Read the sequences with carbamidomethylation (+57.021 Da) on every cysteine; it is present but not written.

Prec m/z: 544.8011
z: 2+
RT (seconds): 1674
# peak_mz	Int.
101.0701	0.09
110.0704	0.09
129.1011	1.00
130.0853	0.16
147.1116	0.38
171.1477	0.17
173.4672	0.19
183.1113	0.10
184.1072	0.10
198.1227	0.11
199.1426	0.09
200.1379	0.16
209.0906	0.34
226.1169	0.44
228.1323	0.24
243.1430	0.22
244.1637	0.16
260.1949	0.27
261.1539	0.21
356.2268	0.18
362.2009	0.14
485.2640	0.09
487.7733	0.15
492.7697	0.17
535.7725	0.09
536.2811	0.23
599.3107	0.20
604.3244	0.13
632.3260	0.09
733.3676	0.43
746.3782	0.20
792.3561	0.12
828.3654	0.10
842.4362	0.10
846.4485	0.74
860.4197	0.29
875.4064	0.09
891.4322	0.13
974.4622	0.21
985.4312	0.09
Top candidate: NKLEELTNK
Chance of being right: 99%
PTMs: none
Calculated mass: 1087.5873 Da
Precursor mass error: +0.3 ppm
Matched intensity: 53%
Bond coverage: 7 of 8
Explained peaks: 129.1011 = y1-18; 130.0853 = y1-17; 147.1116 = y1; 226.1169 = b2-17; 243.1430 = b2; 261.1539 = y2; 356.2268 = b3; 362.2009 = y3; 485.2640 = b4; 487.7733 = y8(2+); 536.2811 = p-17(2+); 604.3244 = y5; 733.3676 = y6; 846.4485 = y7
Probably co-isolated: INNFSHDIK/2 at m/z 544.28, with 228.1323 = b2; 260.1949 = y2; 599.3107 = y5; 746.3782 = y6; 860.4197 = y7; 974.4622 = y8

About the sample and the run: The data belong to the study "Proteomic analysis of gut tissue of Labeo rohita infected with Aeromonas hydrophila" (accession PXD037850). The sample was sourced from Labeo rohita. Recorded for this sample: material: intestine tissue; treatment: vehicle (PBS injection); time: 48 hours post infection. Proteolysis was carried out with trypsin. Instrument and fragmentation method: Orbitrap Fusion, HCD.